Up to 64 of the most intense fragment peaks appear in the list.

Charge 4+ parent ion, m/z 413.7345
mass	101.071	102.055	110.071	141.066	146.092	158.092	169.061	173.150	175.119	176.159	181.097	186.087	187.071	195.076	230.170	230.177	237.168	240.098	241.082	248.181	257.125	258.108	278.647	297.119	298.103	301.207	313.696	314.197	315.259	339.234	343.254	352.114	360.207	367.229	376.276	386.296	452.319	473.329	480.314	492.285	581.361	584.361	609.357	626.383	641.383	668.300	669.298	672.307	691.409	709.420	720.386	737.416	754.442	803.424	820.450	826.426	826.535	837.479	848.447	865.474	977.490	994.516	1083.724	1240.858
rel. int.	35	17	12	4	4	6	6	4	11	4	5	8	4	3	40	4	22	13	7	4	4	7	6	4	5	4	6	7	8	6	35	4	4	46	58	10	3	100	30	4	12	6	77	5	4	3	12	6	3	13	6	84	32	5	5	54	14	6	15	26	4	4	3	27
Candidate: [TMT6plex]-HLEQQEGQPK[TMT6plex]
Match confidence: 99%
Modifications: a TMT 6/10/11-plex tag on the N-terminus and a TMT 6/10/11-plex tag on K10
Explained intensity: 68%
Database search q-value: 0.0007
From protein: Involucrin (IVL, P07476)
Organism: Homo sapiens
Neutral mass: 1650.909 Da
Residues the ladder does not order: G7-Q8
Explained peaks: 376.276 y(1), 473.329 y(2), 237.168 y(2)^2+, 367.229 b(1), 480.314 b(2), 609.357 b(3), 737.416 b(4), 865.474 b(5), 994.516 b(6), 584.361 y(3)-NH3, 641.383 y(4)-NH3, 720.386 b(4)-NH3, 360.207 b(4)-H2O^2+, 848.447 b(5)-NH3, 977.490 b(6)-NH3, 339.234 a(1), 452.319 a(2), 581.361 a(3), 709.420 a(4), 837.479 a(5), 158.092 int(GQ-CO), 169.061 int(EG-H2O), 186.087 int(GQ), 187.071 int(EG), 240.098 int(EQ-H2O), 257.125 int(QQ), 258.108 int(EQ), 101.071 immonium Q, 102.055 immonium E, 110.071 immonium H, 230.170 whole tag

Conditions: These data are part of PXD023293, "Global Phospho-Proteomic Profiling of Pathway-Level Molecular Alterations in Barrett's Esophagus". This one is from Homo sapiens. Experimental condition: material: esophageal biopsy; multiplexed: Barrett's esophagus, paired adjacent normal and non-Barrett's control biopsies. For digestion, trypsin was used. Mass spectrometer: Q Exactive HF-X. Note that fragments of known charge are reported as if singly charged.